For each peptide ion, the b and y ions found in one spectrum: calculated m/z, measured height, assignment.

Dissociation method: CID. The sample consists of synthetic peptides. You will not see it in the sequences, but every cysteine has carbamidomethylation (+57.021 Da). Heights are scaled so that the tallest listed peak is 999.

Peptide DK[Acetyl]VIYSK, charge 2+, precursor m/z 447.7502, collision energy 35
peak 147.113 I=20 <y1>
peak 234.145 I=90 <y2>
peak 286.140 I=480 <b2>
peak 374.697 I=10 <b6++>
peak 385.208 I=390 <b3>
peak 390.237 I=80 <y6++>
peak 397.208 I=340 <y3>
peak 498.292 I=110 <b4>
peak 510.292 I=460 <y4>
peak 609.361 I=999 <y5>
peak 661.356 I=50 <b5>
peak 748.388 I=30 <b6>

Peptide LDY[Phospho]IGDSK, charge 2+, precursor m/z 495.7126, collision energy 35
peak 229.118 I=240 <b2>
peak 234.145 I=749 <y2>
peak 349.172 I=60 <y3>
peak 381.657 I=30 <y6++>
peak 406.193 I=450 <y4>
peak 439.171 I=30 <y7++>
peak 472.148 I=519 <b3>
peak 519.277 I=400 <y5>
peak 585.232 I=220 <b4>
peak 642.253 I=30 <b5>
peak 757.280 I=969 <b6>
peak 762.307 I=999 <y6>
peak 844.312 I=20 <b7>
peak 877.334 I=519 <y7>

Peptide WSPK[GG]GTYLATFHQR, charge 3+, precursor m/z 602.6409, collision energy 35
peak 274.119 I=68 <b2>
peak 303.178 I=34 <y2>
peak 344.680 I=45 <y5++>
peak 371.171 I=11 <b3>
peak 380.198 I=45 <y6++>
peak 436.741 I=34 <y7++>
peak 440.236 I=68 <y3>
peak 467.725 I=11 <b7++>
peak 518.272 I=23 <y8++>
peak 524.267 I=34 <b8++>
peak 559.785 I=34 <b9++>
peak 568.796 I=23 <y9++>
peak 587.305 I=136 <y4>
peak 688.353 I=136 <y5>
peak 718.376 I=34 <y11++>
peak 752.373 I=34 <b12++>
peak 759.390 I=102 <y6>
peak 766.902 I=999 <y12++>
peak 771.378 I=23 <b6>
peak 810.418 I=102 <y13++>
peak 816.402 I=34 <b13++>
peak 872.474 I=23 <y7>
peak 934.442 I=23 <b7>

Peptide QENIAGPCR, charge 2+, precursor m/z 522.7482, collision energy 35
peak 258.108 I=74 <b2>
peak 432.202 I=185 <y3>
peak 485.235 I=148 <b4>
peak 489.224 I=962 <y4>
peak 556.273 I=111 <b5>
peak 560.261 I=999 <y5>
peak 673.345 I=74 <y6>
peak 787.388 I=148 <y7>

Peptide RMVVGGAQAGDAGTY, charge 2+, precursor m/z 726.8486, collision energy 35
peak 283.129 I=50 <y2>
peak 288.149 I=20 <b2>
peak 340.150 I=60 <y3>
peak 387.217 I=130 <b3>
peak 411.187 I=30 <y4>
peak 435.734 I=10 <b9++>
peak 486.286 I=270 <b4>
peak 521.759 I=60 <b11++>
peak 526.214 I=20 <y5>
peak 543.307 I=80 <b5>
peak 557.277 I=120 <b12++>
peak 583.236 I=130 <y6>
peak 585.788 I=130 <b13++>
peak 600.329 I=80 <b6>
peak 636.312 I=999 <b14++>
peak 654.273 I=190 <y7>
peak 671.366 I=180 <b7>
peak 782.332 I=110 <y8>
peak 799.424 I=320 <b8>
peak 853.369 I=30 <y9>
peak 870.461 I=330 <b9>
peak 910.390 I=40 <y10>
peak 927.483 I=90 <b10>
peak 967.412 I=230 <y11>
peak 1042.510 I=280 <b11>
peak 1066.480 I=170 <y12>
peak 1113.547 I=340 <b12>
peak 1165.548 I=20 <y13>
peak 1170.568 I=160 <b13>
peak 1271.616 I=20 <b14>

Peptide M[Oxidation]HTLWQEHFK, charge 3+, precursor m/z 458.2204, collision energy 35
peak 147.113 I=20 <y1>
peak 193.578 I=20 <b3++>
peak 216.124 I=30 <y3++>
peak 285.102 I=150 <b2>
peak 294.181 I=120 <y2>
peak 343.160 I=160 <b5++>
peak 344.674 I=40 <y5++>
peak 386.149 I=40 <b3>
peak 407.189 I=30 <b6++>
peak 431.240 I=739 <y3>
peak 437.714 I=999 <y6++>
peak 471.711 I=20 <b7++>
peak 494.256 I=50 <y7++>
peak 499.233 I=180 <b4>
peak 540.240 I=110 <b8++>
peak 544.780 I=270 <y8++>
peak 560.283 I=270 <y4>
peak 613.309 I=180 <y9++>
peak 685.313 I=70 <b5>
peak 688.341 I=200 <y5>
peak 813.371 I=20 <b6>
peak 874.421 I=50 <y6>
peak 942.414 I=20 <b7>

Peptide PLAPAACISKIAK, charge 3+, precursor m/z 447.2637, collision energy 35
peak 147.113 I=30 <y1>
peak 211.144 I=250 <b2>
peak 218.150 I=20 <y2>
peak 273.684 I=20 <y5++>
peak 282.181 I=190 <b3>
peak 330.226 I=30 <y6++>
peak 331.234 I=30 <y3>
peak 379.234 I=20 <b4>
peak 410.241 I=80 <y7++>
peak 450.271 I=20 <b5>
peak 459.329 I=30 <y4>
peak 481.279 I=40 <y9++>
peak 521.308 I=160 <b6>
peak 529.805 I=679 <y10++>
peak 546.361 I=200 <y5>
peak 561.821 I=30 <b11++>
peak 565.324 I=999 <y11++>
peak 597.339 I=50 <b12++>
peak 621.866 I=410 <y12++>
peak 659.445 I=130 <y6>
peak 681.339 I=100 <b7>
peak 794.423 I=20 <b8>
peak 819.476 I=50 <y7>
peak 890.513 I=20 <y8>
peak 961.550 I=10 <y9>

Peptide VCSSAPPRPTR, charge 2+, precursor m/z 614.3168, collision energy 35
peak 175.119 I=114 <y1>
peak 260.106 I=342 <b2>
peak 313.690 I=86 <y5++>
peak 347.138 I=86 <b3>
peak 362.217 I=999 <y6++>
peak 373.219 I=885 <y3>
peak 397.735 I=599 <y7++>
peak 434.170 I=57 <b4>
peak 441.251 I=257 <y8++>
peak 484.767 I=628 <y9++>
peak 505.208 I=200 <b5>
peak 529.320 I=200 <y4>
peak 564.783 I=828 <y10++>
peak 602.260 I=171 <b6>
peak 626.373 I=143 <y5>
peak 723.426 I=970 <y6>
peak 794.463 I=171 <y7>
peak 855.414 I=828 <b8>
peak 881.495 I=114 <y8>
peak 952.467 I=400 <b9>
peak 968.527 I=314 <y9>
peak 1053.515 I=599 <b10>

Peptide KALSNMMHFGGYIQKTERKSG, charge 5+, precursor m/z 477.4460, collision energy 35
peak 157.115 I=60 <b3++>
peak 200.139 I=10 <b2>
peak 224.137 I=30 <y4++>
peak 257.653 I=10 <b5++>
peak 269.156 I=30 <y7+++>
peak 311.842 I=20 <y8+++>
peak 313.223 I=20 <b3>
peak 339.182 I=30 <y6++>
peak 349.537 I=100 <y9+++>
peak 388.693 I=10 <b7++>
peak 392.188 I=20 <b11+++>
peak 400.255 I=30 <b4>
peak 403.230 I=320 <y7++>
peak 403.891 I=100 <y10+++>
peak 422.898 I=30 <y11+++>
peak 441.905 I=140 <y12+++>
peak 446.542 I=40 <b12+++>
peak 447.267 I=50 <y4>
peak 457.223 I=80 <b8++>
peak 467.259 I=370 <y8++>
peak 484.237 I=10 <b13+++>
peak 490.928 I=200 <y13+++>
peak 514.298 I=130 <b5>
peak 523.801 I=140 <y9++>
peak 530.757 I=60 <b9++>
peak 536.615 I=809 <y14+++>
peak 559.268 I=20 <b10++>
peak 569.622 I=40 <b15+++>
peak 576.310 I=20 <y5>
peak 580.295 I=569 <y15+++>
peak 587.778 I=180 <b11++>
peak 603.304 I=20 <b16+++>
peak 605.333 I=40 <y10++>
peak 623.975 I=260 <y16+++>
peak 633.844 I=70 <y11++>
peak 645.339 I=70 <b6>
peak 646.318 I=110 <b17+++>
peak 662.354 I=519 <y12++>
peak 669.310 I=290 <b12++>
peak 677.358 I=80 <y6>
peak 691.000 I=999 <y18+++>
peak 698.352 I=20 <b18+++>
peak 725.852 I=30 <b13++>
peak 728.694 I=50 <y19+++>
peak 735.889 I=190 <y13++>
peak 741.050 I=20 <b19+++>
peak 776.379 I=30 <b7>
peak 804.418 I=70 <y14++>
peak 805.453 I=40 <y7>
peak 869.938 I=30 <y15++>
peak 935.459 I=10 <y16++>